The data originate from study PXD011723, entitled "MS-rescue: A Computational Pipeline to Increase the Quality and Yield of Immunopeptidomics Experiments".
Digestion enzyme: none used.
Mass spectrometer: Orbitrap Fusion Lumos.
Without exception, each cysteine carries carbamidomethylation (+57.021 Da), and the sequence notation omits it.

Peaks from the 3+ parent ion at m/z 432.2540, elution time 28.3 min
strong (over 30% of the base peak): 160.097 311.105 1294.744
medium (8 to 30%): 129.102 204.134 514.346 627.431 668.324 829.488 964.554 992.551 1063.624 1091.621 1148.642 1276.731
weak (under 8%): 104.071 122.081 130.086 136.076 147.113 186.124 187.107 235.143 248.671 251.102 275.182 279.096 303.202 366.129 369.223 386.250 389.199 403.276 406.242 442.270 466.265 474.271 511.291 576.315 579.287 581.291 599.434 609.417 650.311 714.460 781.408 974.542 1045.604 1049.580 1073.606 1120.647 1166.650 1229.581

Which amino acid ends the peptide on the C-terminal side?
K, lysine.

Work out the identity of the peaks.
129.102,y1-H2O
130.086,y1-NH3
136.076,immonium Y
147.113,y1
186.124,y2-H2O
187.107,y2-NH3
204.134,y2
248.671,b4-H2O^2
303.202,y3
366.129,internal-SDY
369.223,b3-NH3
386.250,b3
406.242,b7-H2O^2
466.265,y4
514.346,b4
581.291,y5
599.434,a5
609.417,b5-H2O
627.431,b5
650.311,y6-H2O
668.324,y6
714.460,b6
781.408,y7
829.488,b7
964.554,a8
974.542,b8-H2O
992.551,b8
1063.624,a9
1073.606,b9-H2O
1091.621,b9
1120.647,a10
1148.642,b10
1294.744,p

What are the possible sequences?
RTKKLSDYVGK (prob. 0.99)

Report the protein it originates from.
Cilia- and flagella-associated protein 298 (CFAP298, P57076), residues 200 to 210.

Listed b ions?
b3, b4, b5, b6, b7, b8, b9 and b10.

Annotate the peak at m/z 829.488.
The annotation at m/z 829.488 is b7, which stands for the first 7 residues (RTKKLSD), charge 1+.